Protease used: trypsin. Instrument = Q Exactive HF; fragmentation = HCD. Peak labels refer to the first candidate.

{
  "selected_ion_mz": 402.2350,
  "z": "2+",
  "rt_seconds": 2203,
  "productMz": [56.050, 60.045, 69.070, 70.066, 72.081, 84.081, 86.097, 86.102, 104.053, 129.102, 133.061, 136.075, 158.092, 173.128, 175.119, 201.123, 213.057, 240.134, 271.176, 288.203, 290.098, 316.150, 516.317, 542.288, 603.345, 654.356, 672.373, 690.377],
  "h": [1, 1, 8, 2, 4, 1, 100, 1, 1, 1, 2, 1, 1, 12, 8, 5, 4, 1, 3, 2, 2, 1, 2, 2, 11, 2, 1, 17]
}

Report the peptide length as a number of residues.
7 residues in total.

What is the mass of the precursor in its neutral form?
Result 802.455 Da; calc: (m/z − 1.00728) × 2.

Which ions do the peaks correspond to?
immonium L/I (86.097), y6 (690.377), a2 (173.128), y5 (603.345), y1 (175.119), b2 (201.123), y2-NH3 (271.176), y4 (516.317), y2 (288.203), internal SSD (290.098), immonium S (60.045), y6-H2O (672.373), y1-NH3 (158.092), internal SDI (316.150)

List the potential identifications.
ISSDILR
Conf.: 99%

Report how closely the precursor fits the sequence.
Error +0.7 ppm vs. calculated m/z 402.2347.

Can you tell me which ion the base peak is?
m/z 86.097 is due to immonium L/I, that is, the immonium ion of leucine or isoleucine.

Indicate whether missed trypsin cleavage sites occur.
None.

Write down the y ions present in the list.
y1, y2, y4, y5 and y6.